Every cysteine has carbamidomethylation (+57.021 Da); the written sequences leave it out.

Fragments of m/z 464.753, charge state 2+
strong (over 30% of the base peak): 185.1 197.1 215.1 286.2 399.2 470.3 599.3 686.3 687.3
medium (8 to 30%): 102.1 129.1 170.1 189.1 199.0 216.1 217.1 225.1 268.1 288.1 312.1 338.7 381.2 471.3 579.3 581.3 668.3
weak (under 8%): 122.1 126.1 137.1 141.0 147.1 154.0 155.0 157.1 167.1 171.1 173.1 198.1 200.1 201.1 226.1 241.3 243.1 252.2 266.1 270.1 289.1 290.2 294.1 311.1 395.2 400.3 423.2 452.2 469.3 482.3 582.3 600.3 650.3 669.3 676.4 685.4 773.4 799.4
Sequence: ELSEALTR[+10.0083]
Match confidence: almost certain
Modifications: a heavy SILAC label on R8; Chemical formula: C32[13C]6H67N7[15N]4O15; Calculated monoisotopic mass: 927.4901 Da; Cleavages seen: 7 of 7; Organism: Homo sapiens; Neutral mass: 927.491 Da; Residues whose order the peaks leave open: none
Fragment matches: 102.1 = a1 | 167.1 = y1-H2O | 185.1 = y1 | 215.1 = a2 | 225.1 = b2-H2O | 243.1 = b2 | 268.1 = y2-H2O | 286.2 = y2 | 312.1 = b3-H2O | 381.2 = y3-H2O | 399.2 = y3 | 452.2 = y4-H2O | 470.3 = y4 | 471.3 = y4 iso1 | 581.3 = y5-H2O | 599.3 = y5 | 600.3 = y5 iso1 | 668.3 = y6-H2O | 686.3 = y6 | 687.3 = y6 iso1 | 799.4 = y7

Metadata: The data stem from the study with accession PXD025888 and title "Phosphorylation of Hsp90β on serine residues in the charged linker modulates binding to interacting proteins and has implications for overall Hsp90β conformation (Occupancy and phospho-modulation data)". This sample is of Homo sapiens origin. Source instrument: Orbitrap Fusion. Fragment tolerance: 0.5 m/z.